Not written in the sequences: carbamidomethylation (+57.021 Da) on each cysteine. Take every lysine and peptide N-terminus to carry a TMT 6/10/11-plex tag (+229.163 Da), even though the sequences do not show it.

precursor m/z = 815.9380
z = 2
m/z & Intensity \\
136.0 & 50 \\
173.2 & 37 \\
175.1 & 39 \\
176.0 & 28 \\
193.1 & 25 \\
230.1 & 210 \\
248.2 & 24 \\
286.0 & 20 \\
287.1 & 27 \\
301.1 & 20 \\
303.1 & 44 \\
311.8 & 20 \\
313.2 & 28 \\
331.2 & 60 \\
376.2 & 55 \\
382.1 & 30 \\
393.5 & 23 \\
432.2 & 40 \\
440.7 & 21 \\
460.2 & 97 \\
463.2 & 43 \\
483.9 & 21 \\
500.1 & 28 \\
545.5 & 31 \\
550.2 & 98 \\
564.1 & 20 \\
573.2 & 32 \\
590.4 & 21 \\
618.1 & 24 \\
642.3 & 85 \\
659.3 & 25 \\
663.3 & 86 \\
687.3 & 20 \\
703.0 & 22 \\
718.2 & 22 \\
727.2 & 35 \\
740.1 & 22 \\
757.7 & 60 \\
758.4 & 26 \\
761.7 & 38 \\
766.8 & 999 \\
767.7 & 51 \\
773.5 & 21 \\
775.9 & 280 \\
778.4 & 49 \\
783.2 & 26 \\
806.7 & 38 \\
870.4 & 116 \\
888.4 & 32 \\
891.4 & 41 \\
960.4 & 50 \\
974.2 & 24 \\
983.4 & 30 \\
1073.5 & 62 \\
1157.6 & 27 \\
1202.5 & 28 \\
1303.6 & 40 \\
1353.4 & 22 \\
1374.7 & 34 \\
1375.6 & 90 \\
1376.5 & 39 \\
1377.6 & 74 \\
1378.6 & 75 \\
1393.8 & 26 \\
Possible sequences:
#1 TELS[+79.9663]IDISSK [confident, 99%]
PTMs: phosphorylation on S4
Error: -1.1 ppm
Intensity explained: 53%
Backbone bonds with an ion: 9 of 9
Protein: Septin-9 (SEPTIN9, Q9UHD8)
Location: 108-117
Species: Homo sapiens
Neutral mass: 1629.861 Da
Stretches of unproven order: none
Identified fragments: a1 at 303.1 | b1 at 331.2 | y1 at 376.2 | a2 at 432.2 | b2 at 460.2 | y2 at 463.2 | y3 at 550.2 | b3 at 573.2 | b4-H3PO4 at 642.3 | y4 at 663.3 | b4 at 740.1 | prec-H3PO4²⁺ at 766.8 | y5 at 778.4 | b6-H3PO4 at 870.4 | y6 at 891.4 | y7-H3PO4 at 960.4 | b7-H3PO4 at 983.4 | y8-H3PO4 at 1073.5 | b9-H3PO4 at 1157.6 | y9-H3PO4 at 1202.5

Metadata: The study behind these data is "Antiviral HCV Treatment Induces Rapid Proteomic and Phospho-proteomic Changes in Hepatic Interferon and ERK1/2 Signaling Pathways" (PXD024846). The sample was sourced from Homo sapiens. Note that the instrument was Orbitrap Fusion. Expect fragment mass errors of up to 0.5 m/z.